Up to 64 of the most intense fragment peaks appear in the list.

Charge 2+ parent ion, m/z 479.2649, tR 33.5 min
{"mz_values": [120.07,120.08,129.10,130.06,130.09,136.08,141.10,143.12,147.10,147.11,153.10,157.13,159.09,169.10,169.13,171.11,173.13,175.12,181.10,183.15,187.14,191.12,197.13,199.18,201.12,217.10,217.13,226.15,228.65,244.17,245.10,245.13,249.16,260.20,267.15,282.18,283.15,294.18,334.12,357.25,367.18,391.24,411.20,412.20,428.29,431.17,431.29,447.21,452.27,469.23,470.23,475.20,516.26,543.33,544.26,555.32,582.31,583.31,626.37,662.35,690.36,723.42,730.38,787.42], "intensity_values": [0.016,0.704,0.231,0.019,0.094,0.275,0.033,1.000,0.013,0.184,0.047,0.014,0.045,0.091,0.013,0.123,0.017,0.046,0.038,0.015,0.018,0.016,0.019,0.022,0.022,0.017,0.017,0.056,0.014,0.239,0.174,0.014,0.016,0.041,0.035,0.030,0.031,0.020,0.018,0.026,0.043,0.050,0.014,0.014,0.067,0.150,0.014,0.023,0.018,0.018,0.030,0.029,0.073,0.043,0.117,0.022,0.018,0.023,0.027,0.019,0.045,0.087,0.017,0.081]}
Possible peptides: {"GLPM(+15.99)WLPK": "99%"}
Modifications: oxidation on M4 | Chemical formula: C46H72N10O10S | Calculated monoisotopic mass: 956.5154 Da | Mass error: -0.1 ppm | Intensity explained: 53% | Precursor neutral mass: 956.515 Da | Order taken from the database: G1-L2
Annotated peaks: 129.10 -> y1-H2O | 130.09 -> y1-NH3 | 143.12 -> a2 | 147.11 -> y1 | 153.10 -> b2-H2O | 159.09 -> imm(W) | 171.11 -> b2 | 226.15 -> y2-H2O | 244.17 -> y2 | 357.25 -> y3 | 431.17 -> internal PM(+15.99)W | 447.21 -> internal M(+15.99)WL | 543.33 -> y4 | 544.26 -> internal LPM(+15.99)W | 626.37 -> y5-CH4SO | 690.36 -> y5 | 723.42 -> y6-CH4SO | 787.42 -> y6

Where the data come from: The peptides come from proteins digested with trypsin. Mass spectrometer: Q Exactive HF. Fragmentation method: HCD.